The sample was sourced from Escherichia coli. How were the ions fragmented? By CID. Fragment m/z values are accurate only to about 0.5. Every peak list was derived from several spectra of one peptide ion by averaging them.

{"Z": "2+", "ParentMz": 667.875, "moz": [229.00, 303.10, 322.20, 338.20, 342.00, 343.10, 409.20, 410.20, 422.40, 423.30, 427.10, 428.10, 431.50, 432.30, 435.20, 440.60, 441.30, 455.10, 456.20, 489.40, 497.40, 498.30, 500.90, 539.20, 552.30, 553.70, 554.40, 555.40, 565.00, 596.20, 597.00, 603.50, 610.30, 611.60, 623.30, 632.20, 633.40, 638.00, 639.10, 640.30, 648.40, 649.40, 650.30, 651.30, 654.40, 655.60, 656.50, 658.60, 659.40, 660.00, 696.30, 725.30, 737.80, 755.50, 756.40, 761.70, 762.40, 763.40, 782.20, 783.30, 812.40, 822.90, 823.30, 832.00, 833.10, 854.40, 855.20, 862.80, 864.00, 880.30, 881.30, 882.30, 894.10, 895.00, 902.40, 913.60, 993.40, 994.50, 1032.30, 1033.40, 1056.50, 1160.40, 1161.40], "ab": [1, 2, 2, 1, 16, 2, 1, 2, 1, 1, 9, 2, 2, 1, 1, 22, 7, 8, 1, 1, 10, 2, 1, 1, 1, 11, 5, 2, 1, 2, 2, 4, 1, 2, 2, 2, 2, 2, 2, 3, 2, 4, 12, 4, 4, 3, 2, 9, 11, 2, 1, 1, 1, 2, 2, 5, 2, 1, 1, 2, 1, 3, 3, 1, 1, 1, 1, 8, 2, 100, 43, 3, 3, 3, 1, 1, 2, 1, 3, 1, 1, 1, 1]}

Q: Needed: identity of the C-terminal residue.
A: R = arginine.

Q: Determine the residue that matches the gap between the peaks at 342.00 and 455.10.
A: Gap of 113.10 observed, consistent with residue mass 113.08 for leucine or isoleucine (L/I).

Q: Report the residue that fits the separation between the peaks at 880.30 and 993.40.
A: The match is leucine or isoleucine (L/I): gap 113.10, residue mass 113.08.

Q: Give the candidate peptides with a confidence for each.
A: LDIIPETLHQR, probability 0.99

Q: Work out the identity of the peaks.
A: y2 (303.10), b3 (342.00), a4 (427.10), y7^2+ (440.60), b4 (455.10), b4 13C (456.20), y8^2+ (497.40), y9^2+ (553.70), y5 (654.40), precursor-H2O^2+ (658.60), y7 (880.30), y7 13C (881.30), y8 (993.40), y8 13C (994.50), b9 (1032.30), b9 13C (1033.40)

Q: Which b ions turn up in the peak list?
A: b3, b4 and b9.

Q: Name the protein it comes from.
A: Fructose-1,6-bisphosphatase class 1 (fbp, P0A993), residues 298 to 308.